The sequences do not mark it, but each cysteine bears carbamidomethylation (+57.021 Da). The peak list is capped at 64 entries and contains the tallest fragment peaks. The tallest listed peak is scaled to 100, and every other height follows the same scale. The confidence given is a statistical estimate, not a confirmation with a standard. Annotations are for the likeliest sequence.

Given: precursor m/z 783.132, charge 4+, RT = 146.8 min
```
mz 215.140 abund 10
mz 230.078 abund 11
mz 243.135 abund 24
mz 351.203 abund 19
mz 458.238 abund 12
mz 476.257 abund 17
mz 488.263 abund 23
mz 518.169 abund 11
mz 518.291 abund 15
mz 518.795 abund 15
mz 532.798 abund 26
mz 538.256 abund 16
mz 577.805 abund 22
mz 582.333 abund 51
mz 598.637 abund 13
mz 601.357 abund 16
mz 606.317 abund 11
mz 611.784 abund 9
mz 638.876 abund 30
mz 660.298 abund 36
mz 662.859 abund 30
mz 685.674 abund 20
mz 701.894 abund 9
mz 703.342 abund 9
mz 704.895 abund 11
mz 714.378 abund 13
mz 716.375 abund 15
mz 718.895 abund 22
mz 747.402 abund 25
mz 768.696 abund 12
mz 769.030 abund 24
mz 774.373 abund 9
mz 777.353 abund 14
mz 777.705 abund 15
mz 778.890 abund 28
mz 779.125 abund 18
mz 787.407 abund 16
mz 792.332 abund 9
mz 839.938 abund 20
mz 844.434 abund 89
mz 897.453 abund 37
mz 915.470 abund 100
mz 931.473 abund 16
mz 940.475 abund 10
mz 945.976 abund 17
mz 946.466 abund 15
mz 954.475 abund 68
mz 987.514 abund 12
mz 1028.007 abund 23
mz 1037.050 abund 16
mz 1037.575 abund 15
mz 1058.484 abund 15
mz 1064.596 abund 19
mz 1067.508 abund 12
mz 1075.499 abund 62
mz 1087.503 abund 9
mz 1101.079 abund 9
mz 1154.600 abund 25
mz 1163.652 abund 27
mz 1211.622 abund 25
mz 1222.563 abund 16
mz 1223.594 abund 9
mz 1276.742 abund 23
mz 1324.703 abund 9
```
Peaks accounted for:
  351.20 y3
  488.26 y4
  716.38 y6
  787.41 y7
  844.43 y8
  915.47 y9
  458.24 y9^2
  1075.50 y10
  538.26 y10^2
  1222.56 y11
  611.78 y11^2
  476.26 b9^2
  1064.60 b10
  532.80 b10^2
  1163.65 b11
  582.33 b11^2
  1276.74 b12
  638.88 b12^2
  718.90 b13^2
  747.40 b14^2
  839.94 b16^2
  897.45 b17^2
  598.64 b17^3
  954.48 b18^2
  1028.01 b19^2
  685.67 b19^3
  1058.48 y10-NH3
  660.30 y12-NH3^2
  945.98 b18-NH3^2
  230.08 int(ND)
Best match: ASLDHTVRAIVICGANDNFCAGADIHGFK
Match confidence: near certain
Mods: only the fixed ones | Elemental formula: C134H209N41O42S2 | Calculated monoisotopic mass: 3128.4920 Da | Share of listed intensity explained: 63% | Bonds covered: 16 of 28 | Protein match: Peroxisomal bifunctional enzyme (Ehhadh, Q9DBM2) | Protein positions: 39-67 | Organism: Mus musculus | Measured neutral mass: 3128.499 Da

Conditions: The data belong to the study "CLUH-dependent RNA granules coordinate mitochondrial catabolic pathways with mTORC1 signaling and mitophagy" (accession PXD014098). Organism of origin: Mus musculus. Conditions of this sample: material: primary hepatocytes; genotype: liver-specific Cluh knockout. Protein cleavage by trypsin. Acquisition: HCD on Q Exactive.